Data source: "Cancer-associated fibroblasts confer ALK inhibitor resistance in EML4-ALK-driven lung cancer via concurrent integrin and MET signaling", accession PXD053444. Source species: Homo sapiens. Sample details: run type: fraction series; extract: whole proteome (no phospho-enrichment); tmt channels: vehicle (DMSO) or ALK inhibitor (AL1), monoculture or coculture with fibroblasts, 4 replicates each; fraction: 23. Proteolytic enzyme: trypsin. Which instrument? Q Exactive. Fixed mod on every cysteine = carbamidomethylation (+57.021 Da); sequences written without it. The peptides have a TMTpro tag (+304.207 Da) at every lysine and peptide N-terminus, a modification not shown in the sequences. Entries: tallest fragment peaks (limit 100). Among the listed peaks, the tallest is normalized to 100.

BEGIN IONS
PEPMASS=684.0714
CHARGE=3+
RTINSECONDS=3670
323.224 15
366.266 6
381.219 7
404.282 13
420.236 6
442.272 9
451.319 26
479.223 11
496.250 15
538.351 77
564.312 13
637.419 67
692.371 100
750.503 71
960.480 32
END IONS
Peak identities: 451.319 y1 +K | 538.351 y2 +S | 637.419 y3 +V | 750.503 y4 +L | 404.282 b1 +V | 564.312 b2 +C | 692.371 b3 +Q | 960.480 b6 +PGN | 496.250 internal PGNLN
Candidates, best first: {"VCQPGNLNILVSK": "99%"}
PTMs: only the fixed ones | Chemical formula: C78[13C]14H158N20[15N]4O25S | Monoisotopic mass: 2049.1902 Da | Cleavages seen: 8 of 12 | Source protein: Cysteine-rich motor neuron 1 protein (CRIM1, Q9NZV1) | Protein positions: 221-233 | Taxon: Homo sapiens | Observed mass: 2049.192 Da